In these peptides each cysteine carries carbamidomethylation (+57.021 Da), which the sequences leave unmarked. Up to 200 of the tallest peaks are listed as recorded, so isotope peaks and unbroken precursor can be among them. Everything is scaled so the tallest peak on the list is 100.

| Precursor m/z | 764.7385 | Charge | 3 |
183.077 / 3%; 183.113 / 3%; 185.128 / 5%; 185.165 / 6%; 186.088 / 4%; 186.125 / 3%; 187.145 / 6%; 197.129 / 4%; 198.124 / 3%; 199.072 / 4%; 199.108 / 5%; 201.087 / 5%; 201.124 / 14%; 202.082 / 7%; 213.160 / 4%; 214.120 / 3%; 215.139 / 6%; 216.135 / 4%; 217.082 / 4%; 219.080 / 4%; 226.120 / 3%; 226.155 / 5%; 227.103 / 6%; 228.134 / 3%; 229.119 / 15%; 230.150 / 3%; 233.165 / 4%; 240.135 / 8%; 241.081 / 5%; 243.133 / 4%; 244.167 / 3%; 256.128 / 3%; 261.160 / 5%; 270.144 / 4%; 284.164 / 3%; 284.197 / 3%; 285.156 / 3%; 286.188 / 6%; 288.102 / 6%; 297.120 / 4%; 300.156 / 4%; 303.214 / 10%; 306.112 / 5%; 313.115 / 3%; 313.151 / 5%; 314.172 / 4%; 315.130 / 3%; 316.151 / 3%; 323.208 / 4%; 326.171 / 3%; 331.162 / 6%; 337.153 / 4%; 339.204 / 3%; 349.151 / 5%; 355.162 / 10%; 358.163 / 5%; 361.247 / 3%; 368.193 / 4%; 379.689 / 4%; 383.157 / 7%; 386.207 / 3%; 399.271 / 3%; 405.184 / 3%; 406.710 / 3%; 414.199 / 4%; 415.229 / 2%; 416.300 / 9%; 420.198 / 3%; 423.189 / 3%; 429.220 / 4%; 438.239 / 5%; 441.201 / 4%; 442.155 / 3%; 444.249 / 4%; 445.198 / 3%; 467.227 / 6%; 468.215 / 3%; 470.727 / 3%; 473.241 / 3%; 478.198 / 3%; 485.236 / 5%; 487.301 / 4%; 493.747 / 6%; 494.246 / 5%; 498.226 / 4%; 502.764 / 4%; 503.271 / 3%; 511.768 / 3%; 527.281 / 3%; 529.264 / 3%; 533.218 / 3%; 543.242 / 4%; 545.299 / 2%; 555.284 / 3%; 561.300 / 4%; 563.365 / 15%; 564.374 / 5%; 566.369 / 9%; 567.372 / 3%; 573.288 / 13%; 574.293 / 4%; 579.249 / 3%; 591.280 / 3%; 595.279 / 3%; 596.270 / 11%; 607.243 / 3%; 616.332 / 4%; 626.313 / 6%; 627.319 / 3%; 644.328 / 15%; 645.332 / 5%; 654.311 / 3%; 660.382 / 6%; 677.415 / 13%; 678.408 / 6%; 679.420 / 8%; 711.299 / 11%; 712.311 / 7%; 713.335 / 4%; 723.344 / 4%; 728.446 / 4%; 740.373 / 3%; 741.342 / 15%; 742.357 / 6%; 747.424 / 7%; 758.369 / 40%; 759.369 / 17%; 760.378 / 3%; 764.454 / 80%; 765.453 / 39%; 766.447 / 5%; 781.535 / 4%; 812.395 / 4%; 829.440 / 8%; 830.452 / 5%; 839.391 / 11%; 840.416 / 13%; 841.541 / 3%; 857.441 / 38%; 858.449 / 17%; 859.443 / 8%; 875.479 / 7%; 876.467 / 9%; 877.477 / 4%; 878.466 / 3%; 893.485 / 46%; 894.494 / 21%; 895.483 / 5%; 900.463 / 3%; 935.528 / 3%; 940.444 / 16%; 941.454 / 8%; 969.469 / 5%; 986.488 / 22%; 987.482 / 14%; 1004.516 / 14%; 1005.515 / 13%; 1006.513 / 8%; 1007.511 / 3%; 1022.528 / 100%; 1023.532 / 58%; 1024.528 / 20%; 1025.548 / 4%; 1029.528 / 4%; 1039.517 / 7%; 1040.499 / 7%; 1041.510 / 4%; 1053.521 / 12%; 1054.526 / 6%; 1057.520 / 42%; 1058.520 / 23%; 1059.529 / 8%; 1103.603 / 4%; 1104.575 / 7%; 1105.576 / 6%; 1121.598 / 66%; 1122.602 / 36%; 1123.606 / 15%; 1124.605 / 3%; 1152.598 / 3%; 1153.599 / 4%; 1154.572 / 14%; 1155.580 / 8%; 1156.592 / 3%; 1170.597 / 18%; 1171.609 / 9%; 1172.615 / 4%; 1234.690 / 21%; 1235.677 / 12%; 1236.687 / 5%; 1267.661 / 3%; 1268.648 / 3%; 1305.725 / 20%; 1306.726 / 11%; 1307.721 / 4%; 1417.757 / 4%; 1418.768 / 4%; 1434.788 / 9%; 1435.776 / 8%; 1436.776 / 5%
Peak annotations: 303.214 y2; 416.300 y3; 563.365 y4; 677.415 y5; 339.204 y5^2; 893.485 y7; 1022.528 y8; 511.768 y8^2; 1121.598 y9; 561.300 y9^2; 1234.690 y10; 1305.725 y11; 1434.788 y12; 216.135 b2; 331.162 b3; 444.249 b4; 573.288 b5; 644.328 b6; 758.369 b7; 379.689 b7^2; 857.441 b8; 429.220 b8^2; 986.488 b9; 493.747 b9^2; 1057.520 b10; 529.264 b10^2; 1170.597 b11; 286.188 y2-NH3; 399.271 y3-NH3; 660.382 y5-NH3; 747.424 y6-NH3; 875.479 y7-H2O; 876.467 y7-NH3; 438.239 y7-H2O^2; 1004.516 y8-H2O; 502.764 y8-H2O^2; 1103.603 y9-H2O; 1104.575 y9-NH3; 1417.757 y12-NH3; 1029.528 y18-H2O^2; 198.124 b2-H2O; 199.108 b2-NH3; 313.151 b3-H2O; 555.284 b5-H2O; 626.313 b6-H2O; 740.373 b7-H2O; 741.342 b7-NH3; 840.416 b8-NH3; 969.469 b9-NH3; 485.236 b9-NH3^2; 1039.517 b10-H2O; 1040.499 b10-NH3; 1152.598 b11-H2O; 1153.599 b11-NH3; 545.299 a5; 616.332 a6; 829.440 a8; 183.077 int EA-H2O; 185.128 int AL; 185.165 int LV-CO; 186.088 int AN; 186.125 int NV-CO; 199.072 int ES-H2O; 201.087 int EA; 201.124 int DL-CO; 202.082 int SN; 213.160 int LV; 214.120 int NV; 215.139 int LE-CO; 217.082 int ES; 229.119 int DL; 233.165 int FL-CO; 243.133 int LE; 261.160 int FL; 284.197 int ALV; 285.156 int ANV; 297.120 int EAN-H2O; 300.156 int VEA; 314.172 int LEA; 315.130 int EAN; 316.151 int SDL; 349.151 int SNF; 358.163 int DLE; 414.199 int EANV; 445.198 int SDLE; 478.198 int ESNF; 494.246 b9^2+i; 503.271 y8-H2O^2+i; 574.293 b5+i; 627.319 b6-H2O+i; 645.332 b6+i; 759.369 b7+i; 760.378 b7+2i; 858.449 b8+i; 877.477 y7-NH3+i; 894.494 y7+i; 987.482 b9+i; 1005.515 y8-H2O+i; 1006.513 y8-H2O+2i; 1007.511 y8-H2O+3i; 1023.532 y8+i; 1024.528 y8+2i; 1041.510 b10-NH3+i; 1058.520 b10+i; 1059.529 b10+2i; 1105.576 y9-NH3+i; 1122.602 y9+i; 1123.606 y9+2i; 1124.605 y9+3i; 1171.609 b11+i; 1172.615 b11+2i; 1306.726 y11+i; 1307.721 y11+2i; 1418.768 y12-NH3+i
Top hit: KSDLEANVEALVEESNFLKR via the M+1 peak
How sure: highly likely, 90%
Modifications: none
Calculated monoisotopic mass: 2290.1805 Da
Order taken from the database: K1-S2, E14-S15, K19-R20

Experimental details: Taxonomy: Homo sapiens. The sample: material: cells (anti-HA immunoprecipitate); genotype: HA-iRhom2 wild type; treatment: GFP control; medium: DMEM high glucose with 10% FBS; extract: anti-HA pull-down, on-bead tryptic digest. Protein cleavage by trypsin. Instrument: Q Exactive; fragmentation: HCD.